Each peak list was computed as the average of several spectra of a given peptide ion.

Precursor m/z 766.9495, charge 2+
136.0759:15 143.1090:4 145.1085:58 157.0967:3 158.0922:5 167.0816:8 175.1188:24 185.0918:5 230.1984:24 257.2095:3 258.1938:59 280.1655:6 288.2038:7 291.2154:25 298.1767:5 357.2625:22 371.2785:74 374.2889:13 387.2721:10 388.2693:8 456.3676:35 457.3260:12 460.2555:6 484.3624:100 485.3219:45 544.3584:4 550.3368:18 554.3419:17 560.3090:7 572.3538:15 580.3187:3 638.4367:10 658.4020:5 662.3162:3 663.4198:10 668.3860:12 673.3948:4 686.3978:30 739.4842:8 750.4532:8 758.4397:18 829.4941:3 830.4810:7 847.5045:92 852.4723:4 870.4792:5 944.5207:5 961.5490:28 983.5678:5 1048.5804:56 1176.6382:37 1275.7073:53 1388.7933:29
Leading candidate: [+144.1021]-IVQSNPSLYVLR
P(correct): 0.99
Mods: an iTRAQ 4-plex tag on the N-terminus
Molecular formula: C67[13C]3H117N18[15N]O19
Calculated mass: 1531.8844 Da
Matched intensity: 70%
Residues the ladder does not order: none
Peak labels:
136.0759 15 immonium Y
143.1090 4 ?
145.1085 58 intact tag
157.0967 3 internal PS-CO
158.0922 5 y1-NH3
167.0816 8 internal PS-H2O
175.1188 24 y1
185.0918 5 internal PS
230.1984 24 a1
257.2095 3 ?
258.1938 59 b1
280.1655 6 internal PSL-H2O
288.2038 7 y2
291.2154 25 ?
298.1767 5 internal PSL
357.2625 22 b2
371.2785 74 ?
374.2889 13 ?
387.2721 10 y3
388.2693 8 ?
456.3676 35 ?
457.3260 12 a3
460.2555 6 ?
484.3624 100 ?
485.3219 45 b3
544.3584 4 a4
550.3368 18 y4
554.3419 17 b4-H2O
560.3090 7 internal PSLYV
572.3538 15 b4
580.3187 3 ?
638.4367 10 ?
658.4020 5 a5
662.3162 3 ?
663.4198 10 y5
668.3860 12 b5-H2O
673.3948 4 internal PSLYVL
686.3978 30 b5
739.4842 8 ?
750.4532 8 y6
758.4397 18 parent-NH3^2
829.4941 3 y7-H2O
830.4810 7 y7-NH3
847.5045 92 y7
852.4723 4 b7-H2O
870.4792 5 b7
944.5207 5 y8-NH3
961.5490 28 y8
983.5678 5 b8
1048.5804 56 y9
1176.6382 37 y10
1275.7073 53 y11
1388.7933 29 ?

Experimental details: The specimen is from Plasmodium falciparum. The data were collected using HCD fragmentation.